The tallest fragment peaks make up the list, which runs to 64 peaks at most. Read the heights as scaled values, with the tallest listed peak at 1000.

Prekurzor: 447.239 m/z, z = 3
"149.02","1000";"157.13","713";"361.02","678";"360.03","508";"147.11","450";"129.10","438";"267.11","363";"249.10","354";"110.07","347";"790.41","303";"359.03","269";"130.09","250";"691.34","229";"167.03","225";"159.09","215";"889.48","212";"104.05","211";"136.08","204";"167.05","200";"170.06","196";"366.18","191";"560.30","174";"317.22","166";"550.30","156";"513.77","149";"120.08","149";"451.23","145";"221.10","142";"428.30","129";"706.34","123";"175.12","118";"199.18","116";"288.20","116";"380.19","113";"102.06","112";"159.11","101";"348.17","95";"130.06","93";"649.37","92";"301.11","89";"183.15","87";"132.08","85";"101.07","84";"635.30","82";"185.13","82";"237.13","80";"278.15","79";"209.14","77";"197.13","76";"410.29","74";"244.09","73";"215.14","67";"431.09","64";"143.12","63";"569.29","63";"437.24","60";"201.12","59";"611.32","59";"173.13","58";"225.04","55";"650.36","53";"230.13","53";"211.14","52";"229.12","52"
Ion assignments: 102.06 -> E immonium; 104.05 -> M immonium; 110.07 -> H immonium; 129.10 -> y1-H2O; 130.09 -> y1-NH3; 147.11 -> y1; 157.13 -> a2; 159.11 -> y3++; 185.13 -> b2; 301.11 -> internal NEG; 317.22 -> y3; 348.17 -> internal EHV-H2O; 366.18 -> internal EHV; 380.19 -> internal IEH; 451.23 -> b4; 513.77 -> y9++; 550.30 -> b5; 560.30 -> y5; 569.29 -> y10-H2O++; 649.37 -> b6; 691.34 -> y6; 790.41 -> y7; 889.48 -> y8
Peptide candidates:
#1 AIEHVVMNEGLK | 0.99
Mods: none | Elemental formula: C58H98N16O18S | Monoisotopic mass: 1338.6966 Da | Explained intensity: 42% | Cleavages seen: 8 of 11 | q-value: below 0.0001 | Organism: Sparus aurata | Observed mass: 1338.695 Da | Order taken from the database: A1-I2, N8-E9, G10-L11

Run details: The sample under study is from Sparus aurata. Digest: trypsin. Instrument for these spectra: Q Exactive.